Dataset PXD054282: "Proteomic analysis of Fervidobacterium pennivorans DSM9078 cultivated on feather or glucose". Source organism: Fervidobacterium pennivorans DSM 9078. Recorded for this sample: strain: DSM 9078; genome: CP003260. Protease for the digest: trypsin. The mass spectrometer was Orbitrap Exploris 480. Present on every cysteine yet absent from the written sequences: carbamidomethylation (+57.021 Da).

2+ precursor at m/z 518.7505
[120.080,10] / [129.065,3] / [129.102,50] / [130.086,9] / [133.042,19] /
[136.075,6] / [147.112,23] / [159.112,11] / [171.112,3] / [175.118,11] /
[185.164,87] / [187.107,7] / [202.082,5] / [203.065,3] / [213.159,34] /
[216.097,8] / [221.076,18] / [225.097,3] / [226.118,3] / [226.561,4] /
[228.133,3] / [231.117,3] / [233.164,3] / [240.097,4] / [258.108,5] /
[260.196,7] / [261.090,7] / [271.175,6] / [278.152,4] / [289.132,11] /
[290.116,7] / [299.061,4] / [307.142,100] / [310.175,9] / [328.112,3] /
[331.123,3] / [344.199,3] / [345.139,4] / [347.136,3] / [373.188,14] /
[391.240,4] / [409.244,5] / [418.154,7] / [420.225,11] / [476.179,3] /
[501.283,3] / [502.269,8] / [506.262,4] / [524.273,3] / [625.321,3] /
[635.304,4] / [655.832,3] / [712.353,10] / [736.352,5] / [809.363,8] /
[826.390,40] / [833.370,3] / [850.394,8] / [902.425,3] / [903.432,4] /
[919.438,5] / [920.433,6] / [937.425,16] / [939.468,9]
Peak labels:
147.11  y1
278.15  y2
391.24  y3
506.26  y4
635.30  y5
736.35  y6
850.39  y7
937.43  y8
187.11  b2
129.10  y1-H2O
130.09  y1-NH3
833.37  y7-NH3
159.11  a2
Peptide candidates:
#1 VSNTEDLMK (90%)
Precursor error: -4.1 ppm
Bond coverage: 8 of 8
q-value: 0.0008
Protein match: Type-2 restriction enzyme (Ferpe_1710, H9UE23)
Residues: 16-24
Taxon: Fervidobacterium pennivorans
Order not fixed by the main ion series: none